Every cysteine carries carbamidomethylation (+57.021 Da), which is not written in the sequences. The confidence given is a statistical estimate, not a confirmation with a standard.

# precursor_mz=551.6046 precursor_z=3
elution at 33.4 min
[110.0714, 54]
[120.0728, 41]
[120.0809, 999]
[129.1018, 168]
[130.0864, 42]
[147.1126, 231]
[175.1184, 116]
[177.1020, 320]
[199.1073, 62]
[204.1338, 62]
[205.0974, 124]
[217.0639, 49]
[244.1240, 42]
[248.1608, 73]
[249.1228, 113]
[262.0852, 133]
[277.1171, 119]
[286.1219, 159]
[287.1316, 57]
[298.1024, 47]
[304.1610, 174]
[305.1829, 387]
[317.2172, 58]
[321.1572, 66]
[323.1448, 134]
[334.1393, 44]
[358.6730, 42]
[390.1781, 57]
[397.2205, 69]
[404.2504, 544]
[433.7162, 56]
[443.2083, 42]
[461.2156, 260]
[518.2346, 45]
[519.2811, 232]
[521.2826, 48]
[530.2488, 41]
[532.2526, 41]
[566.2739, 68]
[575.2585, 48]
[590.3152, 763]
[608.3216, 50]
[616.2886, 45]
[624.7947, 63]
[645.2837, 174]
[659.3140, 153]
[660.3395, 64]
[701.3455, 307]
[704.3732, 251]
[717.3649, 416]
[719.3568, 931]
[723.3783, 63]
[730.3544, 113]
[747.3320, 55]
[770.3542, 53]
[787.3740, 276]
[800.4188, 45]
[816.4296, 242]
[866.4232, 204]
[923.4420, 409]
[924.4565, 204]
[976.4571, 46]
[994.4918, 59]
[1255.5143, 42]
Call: M[+15.9949]NKAPTAGFEADVGTK (99%)
Theoretical neutral mass: 1651.7876 Da | Error: +2.7 ppm | Explained intensity: 72% | Protein's organism: Homo sapiens | Measured neutral mass: 1651.792 Da
Marked peaks:
120.0809 → imm. F
129.1018 → y1-H2O
130.0864 → y1-NH3
147.1126 → y1
177.1020 → int(GF-CO)
199.1073 → int(PT)
205.0974 → int(GF)
248.1608 → y2
249.1228 → int(FE-CO)
262.0852 → b2
277.1171 → int(FE)
305.1829 → y3
321.1572 → b6-H2O++
334.1393 → int(GFE)
390.1781 → b3
397.2205 → b4-CH4SO
404.2504 → y4
433.7162 → y8++
443.2083 → b4-H2O
461.2156 → b4
519.2811 → y5
532.2526 → b10++
590.3152 → y6
659.3140 → b6
701.3455 → y7-H2O
719.3568 → y7
723.3783 → b8-CH4SO
730.3544 → b7
770.3542 → b8-NH3
787.3740 → b8
866.4232 → y8
923.4420 → y9
994.4918 → y10

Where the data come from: Organism of origin: Homo sapiens. The proteins underwent trypsin digestion. Fragmented using HCD.